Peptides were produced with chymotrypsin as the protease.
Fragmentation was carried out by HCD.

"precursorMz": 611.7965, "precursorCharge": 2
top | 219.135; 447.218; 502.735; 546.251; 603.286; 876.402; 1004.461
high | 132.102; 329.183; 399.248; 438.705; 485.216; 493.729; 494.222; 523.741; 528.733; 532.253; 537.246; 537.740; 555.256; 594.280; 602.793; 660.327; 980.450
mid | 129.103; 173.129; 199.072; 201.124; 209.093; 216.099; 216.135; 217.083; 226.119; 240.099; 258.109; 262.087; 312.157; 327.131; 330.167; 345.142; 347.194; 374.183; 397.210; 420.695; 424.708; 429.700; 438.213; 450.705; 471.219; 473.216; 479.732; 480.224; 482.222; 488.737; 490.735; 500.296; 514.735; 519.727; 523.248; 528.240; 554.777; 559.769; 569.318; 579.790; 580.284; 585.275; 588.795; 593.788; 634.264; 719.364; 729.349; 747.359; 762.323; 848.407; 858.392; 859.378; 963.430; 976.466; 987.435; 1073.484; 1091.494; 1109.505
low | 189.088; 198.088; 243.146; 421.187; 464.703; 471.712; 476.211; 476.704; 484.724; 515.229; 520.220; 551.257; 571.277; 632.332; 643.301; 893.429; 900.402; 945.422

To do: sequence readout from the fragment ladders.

From precursor m/z 611.7965 and charge 2+, the neutral mass comes to 1221.578 Da.

y series, C-terminal end first, starting from the mass of water plus a proton (19.018):
y1 132.102: +113.084 = L/I
y2 219.135: +87.033 = S
y3 347.194: +128.059 = Q
y? 980.450: +633.256 = an open gap
Intact peptide (MH+) less the final y ion: 242.14 = a gap (could be E + L/I, or K + N, in either order)

b ladder as read from the N-terminus, with a proton (1.007) as the base:
b2 243.146: +242.139 = a gap (could be E + L/I, or K + N, in either order)
b3 399.248: +156.102 = R
b4 500.296: +101.048 = T
b5 660.327: +160.031 = C(+57.02)
b6 747.359: +87.032 = S
b7 876.402: +129.043 = E
b8 1004.461: +128.059 = Q
b9 1091.494: +87.033 = S
From the last b ion up to MH+ less water: 113.08 = L/I

Reading, N- to C-terminus: [242.139 Da]RTC[Carbamidomethyl]SEQSL (unresolved stretches are given as masses). L is written for L/I.

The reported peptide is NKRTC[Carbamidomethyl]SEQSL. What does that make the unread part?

NK accounts for the 242.139 gap (calc. 242.138).
Peptide mass: 1221.577 Da (calculated).

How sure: 99%
Peak labels: 132.102 [y1] | 189.088 [internal SE-CO] | 198.088 [internal QS-H2O] | 199.072 [internal SE-H2O] | 201.124 [y2-H2O] | 216.099 [internal QS] | 217.083 [internal SE] | 219.135 [y2] | 226.119 [b2-NH3] | 240.099 [internal EQ-H2O] | 243.146 [b2] | 258.109 [internal EQ] | 262.087 [internal TC[Carbamidomethyl]] | 327.131 [internal SEQ-H2O] | 329.183 [y3-H2O] | 330.167 [y3-NH3] | 345.142 [internal SEQ] | 347.194 [y3] | 374.183 [b6^2] | 399.248 [b3] | 429.700 [b7-H2O^2] | 438.705 [b7^2] | 493.729 [b8-H2O^2] | 494.222 [b8-NH3^2] | 500.296 [b4] | 502.735 [b8^2] | 537.246 [b9-H2O^2] | 537.740 [b9-NH3^2] | 546.251 [b9^2] | 554.777 [y9^2] | 602.793 [prec-H2O^2] | 603.286 [prec-NH3^2] | 632.332 [a5] | 643.301 [b5-NH3] | 660.327 [b5] | 719.364 [a6] | 729.349 [b6-H2O] | 747.359 [b6] | 848.407 [a7] | 858.392 [b7-H2O] | 859.378 [b7-NH3] | 876.402 [b7] | 963.430 [y8-NH3] | 976.466 [a8] | 980.450 [y8] | 987.435 [b8-NH3] | 1004.461 [b8] | 1073.484 [b9-H2O] | 1091.494 [b9]